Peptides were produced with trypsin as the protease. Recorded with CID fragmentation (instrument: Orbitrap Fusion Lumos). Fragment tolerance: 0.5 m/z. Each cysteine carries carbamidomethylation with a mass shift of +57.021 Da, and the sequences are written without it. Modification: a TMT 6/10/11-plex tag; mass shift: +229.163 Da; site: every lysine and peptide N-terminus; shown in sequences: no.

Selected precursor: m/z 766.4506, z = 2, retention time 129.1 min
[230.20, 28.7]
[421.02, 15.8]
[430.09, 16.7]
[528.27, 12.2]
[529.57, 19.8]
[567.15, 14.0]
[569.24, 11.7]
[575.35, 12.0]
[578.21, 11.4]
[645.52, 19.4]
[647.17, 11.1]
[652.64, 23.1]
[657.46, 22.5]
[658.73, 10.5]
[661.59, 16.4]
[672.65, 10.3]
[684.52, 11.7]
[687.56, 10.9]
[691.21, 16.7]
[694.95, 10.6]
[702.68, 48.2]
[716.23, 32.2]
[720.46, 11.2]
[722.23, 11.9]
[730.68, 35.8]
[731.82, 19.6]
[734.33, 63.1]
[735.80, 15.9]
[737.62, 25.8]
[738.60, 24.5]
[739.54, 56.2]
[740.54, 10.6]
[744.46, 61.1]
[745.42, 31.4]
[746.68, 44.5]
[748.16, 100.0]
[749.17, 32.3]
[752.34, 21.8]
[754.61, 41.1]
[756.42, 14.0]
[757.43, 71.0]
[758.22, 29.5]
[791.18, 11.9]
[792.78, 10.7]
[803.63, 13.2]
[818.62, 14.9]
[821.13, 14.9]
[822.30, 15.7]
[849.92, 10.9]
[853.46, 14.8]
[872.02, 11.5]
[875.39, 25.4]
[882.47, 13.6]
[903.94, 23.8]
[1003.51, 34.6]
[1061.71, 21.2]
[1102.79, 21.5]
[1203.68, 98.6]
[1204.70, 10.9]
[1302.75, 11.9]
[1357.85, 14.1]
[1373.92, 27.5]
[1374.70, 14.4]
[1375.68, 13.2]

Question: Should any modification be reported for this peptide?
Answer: No, none to report.

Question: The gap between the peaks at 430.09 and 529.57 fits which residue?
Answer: With a residue mass of 99.07, valine (V) matches the gap of 99.48.

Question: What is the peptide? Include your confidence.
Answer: VTVQTISGTGALR
Certainty: near certain, 99%

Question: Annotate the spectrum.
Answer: 430.09 b2; 529.57 b3; 657.46 b4; 661.59 y7; 756.42 y8-H2O; 757.43 parent-H2O 2+; 853.46 b6-H2O; 875.39 y9; 1003.51 y10; 1102.79 y11; 1203.68 y12; 1204.70 y12 iso1; 1357.85 b12

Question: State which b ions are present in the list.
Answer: b2, b3, b4 and b12.

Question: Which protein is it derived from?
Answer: Aspartate aminotransferase, mitochondrial (Got2, P00507), residues 127 to 139 (not unique: other genes encoding it, 2).